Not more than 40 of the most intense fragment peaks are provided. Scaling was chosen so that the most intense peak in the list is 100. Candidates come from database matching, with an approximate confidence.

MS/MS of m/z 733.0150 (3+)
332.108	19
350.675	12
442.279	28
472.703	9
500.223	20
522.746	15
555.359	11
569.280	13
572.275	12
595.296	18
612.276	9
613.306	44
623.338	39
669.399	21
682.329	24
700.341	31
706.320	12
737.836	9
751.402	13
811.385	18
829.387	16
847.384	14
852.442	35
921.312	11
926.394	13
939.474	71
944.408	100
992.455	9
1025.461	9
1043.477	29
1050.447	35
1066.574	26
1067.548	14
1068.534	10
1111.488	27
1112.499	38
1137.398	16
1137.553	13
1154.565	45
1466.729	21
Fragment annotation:
mz,ion
623.338,y5
751.402,y6
852.442,y7
939.474,y8
1154.565,y10
500.223,b4
613.306,b5
700.341,b6
350.675,b6^2
829.387,b7
944.408,b8
472.703,b8^2
1043.477,b9
569.280,y10-17^2
595.296,b5-18
682.329,b6-18
926.394,b8-18
1025.461,b9-18
1112.499,b10-18
332.108,internal SED
Suggested sequence: NHFTLSEDVSQSTQYLEAK, probability 0.98
Modifications: none
Molecular formula: C95H145N25O35
Calculated mass: 2196.0335 Da
Matched intensity: 64%
Backbone bonds with an ion: 10 of 18
Precursor neutral mass: 2196.023 Da

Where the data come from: Proteins were subjected to digestion with trypsin. Data acquired on timsTOF Pro.